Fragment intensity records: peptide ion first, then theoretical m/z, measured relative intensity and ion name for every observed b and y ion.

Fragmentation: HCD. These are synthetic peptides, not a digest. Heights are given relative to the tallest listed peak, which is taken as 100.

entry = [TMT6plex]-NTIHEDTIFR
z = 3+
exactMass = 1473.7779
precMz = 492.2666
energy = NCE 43
445.261: 100 <b2>;
344.213: 50 <b1>;
175.119: 35 <y1>;
558.345: 31 <b3>;
536.319: 25 <y4>;
780.389: 13 <y6>;
322.187: 11 <y2>;
651.346: 11 <y5>;
348.206: 8 <b4++>;
470.240: 7 <b6++>;
435.271: 6 <y3>;
459.227: 4 <y7++>;
917.448: 4 <y7>;
412.727: 3 <b5++>;
695.404: 1 <b4>

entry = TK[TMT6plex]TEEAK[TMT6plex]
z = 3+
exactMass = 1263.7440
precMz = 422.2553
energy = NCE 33
447.313: 100 <y2>;
459.313: 99 <b2>;
576.355: 98 <y3>;
376.276: 67 <y1>;
560.361: 30 <b3>;
705.398: 14 <y4>;
689.403: 9 <b4>;
224.160: 8 <y2++>;
806.446: 6 <y5>

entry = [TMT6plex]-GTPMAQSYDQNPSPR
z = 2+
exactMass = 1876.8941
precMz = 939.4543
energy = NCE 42
698.358: 100 <y6>;
388.239: 77 <b2>;
287.192: 74 <b1>;
456.257: 53 <y4>;
616.333: 43 <b4>;
687.370: 38 <b5>;
272.172: 34 <y2>;
175.119: 18 <y1>;
815.428: 18 <b6>;
1063.480: 16 <y9>;
1180.551: 15 <b9>;
902.460: 13 <b7>;
1191.539: 9 <y10>;
1490.669: 9 <y13>;
1262.576: 8 <y11>;
570.299: 7 <y5>